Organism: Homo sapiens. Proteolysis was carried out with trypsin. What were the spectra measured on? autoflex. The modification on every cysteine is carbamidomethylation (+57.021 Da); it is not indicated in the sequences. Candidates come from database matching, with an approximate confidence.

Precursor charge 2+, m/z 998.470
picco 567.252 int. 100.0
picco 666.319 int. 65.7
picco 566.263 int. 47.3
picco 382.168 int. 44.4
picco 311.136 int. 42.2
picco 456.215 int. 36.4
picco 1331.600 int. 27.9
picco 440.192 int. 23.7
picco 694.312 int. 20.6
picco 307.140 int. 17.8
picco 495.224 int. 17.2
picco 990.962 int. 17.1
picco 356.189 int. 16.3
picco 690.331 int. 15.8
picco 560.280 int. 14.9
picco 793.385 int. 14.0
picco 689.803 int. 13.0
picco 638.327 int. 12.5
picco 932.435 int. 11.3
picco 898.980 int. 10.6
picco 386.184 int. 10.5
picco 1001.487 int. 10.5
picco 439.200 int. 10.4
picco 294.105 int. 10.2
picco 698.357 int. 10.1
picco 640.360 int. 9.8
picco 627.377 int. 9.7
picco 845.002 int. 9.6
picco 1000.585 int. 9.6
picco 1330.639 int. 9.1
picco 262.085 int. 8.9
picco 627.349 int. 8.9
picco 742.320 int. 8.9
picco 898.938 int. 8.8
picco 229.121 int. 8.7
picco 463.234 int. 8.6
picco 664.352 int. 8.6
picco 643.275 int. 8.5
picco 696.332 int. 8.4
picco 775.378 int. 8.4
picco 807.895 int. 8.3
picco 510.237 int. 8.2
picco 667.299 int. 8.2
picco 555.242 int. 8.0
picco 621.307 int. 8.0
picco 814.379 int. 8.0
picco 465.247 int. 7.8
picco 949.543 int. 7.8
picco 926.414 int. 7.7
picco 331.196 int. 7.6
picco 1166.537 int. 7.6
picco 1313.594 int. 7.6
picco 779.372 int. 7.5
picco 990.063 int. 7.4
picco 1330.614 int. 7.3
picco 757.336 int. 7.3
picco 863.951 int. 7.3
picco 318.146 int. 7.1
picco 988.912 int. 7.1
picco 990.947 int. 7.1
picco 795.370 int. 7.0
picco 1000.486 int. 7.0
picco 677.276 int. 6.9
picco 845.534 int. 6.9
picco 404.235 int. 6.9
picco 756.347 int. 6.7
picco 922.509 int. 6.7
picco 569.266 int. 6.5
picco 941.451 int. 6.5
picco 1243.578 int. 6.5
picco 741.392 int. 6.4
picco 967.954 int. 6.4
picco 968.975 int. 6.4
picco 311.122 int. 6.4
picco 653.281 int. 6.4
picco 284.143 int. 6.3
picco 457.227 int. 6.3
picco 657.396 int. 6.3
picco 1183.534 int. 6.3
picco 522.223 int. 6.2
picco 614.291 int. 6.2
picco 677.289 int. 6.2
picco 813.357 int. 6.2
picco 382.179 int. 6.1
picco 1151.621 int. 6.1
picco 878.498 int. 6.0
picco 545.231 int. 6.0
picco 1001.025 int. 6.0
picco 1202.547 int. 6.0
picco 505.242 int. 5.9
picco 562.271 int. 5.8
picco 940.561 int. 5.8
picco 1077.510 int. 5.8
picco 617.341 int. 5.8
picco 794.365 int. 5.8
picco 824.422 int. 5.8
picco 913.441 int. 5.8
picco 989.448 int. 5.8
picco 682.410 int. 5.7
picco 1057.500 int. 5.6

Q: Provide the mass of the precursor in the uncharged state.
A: The m/z less the proton mass (1.00728), all multiplied by 2, is 1994.925 Da.

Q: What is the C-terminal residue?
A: Residue: lysine (K).

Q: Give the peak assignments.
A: 307.14: y2+, 495.22: y4+, 566.26: y5+, 694.31: y6+, 793.39: y7+, 1183.53: y10+, 1330.61: y11+, 779.37: y13++, 807.90: y14++, 311.14: b3+, 382.17: b4+, 439.20: b5+, 567.25: b6+, 666.32: b7+, 677.29: y6-NH3+, 775.38: y7-H2O+, 1166.54: y10-NH3+, 1313.59: y11-NH3+, 294.11: b3-NH3+, 795.37: b8-H2O+, 638.33: a7+, 989.45: prec-H2O++

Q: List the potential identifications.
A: (pyro)-QAQAGQVFENFVQASTCK - high, 99%